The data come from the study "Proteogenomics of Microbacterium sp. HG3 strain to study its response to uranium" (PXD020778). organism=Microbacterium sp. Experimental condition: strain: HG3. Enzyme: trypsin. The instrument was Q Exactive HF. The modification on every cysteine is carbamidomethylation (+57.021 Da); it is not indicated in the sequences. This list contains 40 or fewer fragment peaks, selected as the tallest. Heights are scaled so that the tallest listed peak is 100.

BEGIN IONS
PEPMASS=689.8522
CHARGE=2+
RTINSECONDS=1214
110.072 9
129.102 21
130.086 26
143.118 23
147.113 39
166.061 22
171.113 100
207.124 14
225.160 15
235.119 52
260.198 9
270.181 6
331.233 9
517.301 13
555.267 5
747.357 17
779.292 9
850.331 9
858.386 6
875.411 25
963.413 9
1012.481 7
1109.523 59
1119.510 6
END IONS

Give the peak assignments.
147.113 y1 +K, 260.198 y2 +L, 331.233 y3 +A, 517.301 y5 +AD, 747.357 y7 +DD, 875.411 y8 +Q, 1012.481 y9 +H, 1109.523 y10 +P, 555.267 y10^2+, 171.113 b2 +VA, 270.181 b3 +V, 1119.510 b11, 129.102 y1-H2O, 130.086 y1-NH3, 858.386 y8-NH3, 143.118 a2, 207.124 int PH-CO, 235.119 int PH, 110.072 imm(H)

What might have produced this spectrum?
VAVPHQDDADALK (99%)

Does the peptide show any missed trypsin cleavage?
None.

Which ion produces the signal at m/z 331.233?
Peak m/z 331.233 -> y3: the last 3 residues (ALK), charge 1+.